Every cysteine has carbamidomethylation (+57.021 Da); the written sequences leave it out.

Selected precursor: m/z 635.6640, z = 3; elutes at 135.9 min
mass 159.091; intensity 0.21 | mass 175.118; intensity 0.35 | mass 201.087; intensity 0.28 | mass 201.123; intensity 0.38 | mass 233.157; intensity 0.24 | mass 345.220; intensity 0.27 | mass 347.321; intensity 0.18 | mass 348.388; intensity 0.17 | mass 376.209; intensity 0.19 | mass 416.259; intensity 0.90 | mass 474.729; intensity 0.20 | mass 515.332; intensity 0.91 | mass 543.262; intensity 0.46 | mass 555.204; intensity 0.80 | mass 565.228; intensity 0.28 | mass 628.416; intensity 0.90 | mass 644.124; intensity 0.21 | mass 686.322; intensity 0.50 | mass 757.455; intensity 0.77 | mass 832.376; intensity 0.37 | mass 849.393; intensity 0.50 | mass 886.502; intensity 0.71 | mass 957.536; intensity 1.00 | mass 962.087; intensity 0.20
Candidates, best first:
  QNGSWLYVAEELVAVAR, probability 99%
Monoisotopic mass: 1903.9792 Da | Precursor error: -4.7 ppm | Bonds covered: 10 of 16 | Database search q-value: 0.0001 | Stretches of unproven order: Q1-L6, V15-A16
Fragment matches:
* 159.091 = imm. W
* 175.118 = y1
* 201.087 = internal AE
* 345.220 = y3
* 416.259 = y4
* 515.332 = y5
* 628.416 = y6
* 686.322 = b6
* 757.455 = y7
* 832.376 = b7-NH3
* 849.393 = b7
* 886.502 = y8
* 957.536 = y9

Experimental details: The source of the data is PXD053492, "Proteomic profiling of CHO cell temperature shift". The sample derives from Cricetulus griseus. The sample: strain: CHO-K1 (monoclonal antibody producing); material: cells; medium: SFM-II; treatment: temperature shift to 31 °C. Cleaved with trypsin. These are HCD spectra acquired on Orbitrap Eclipse.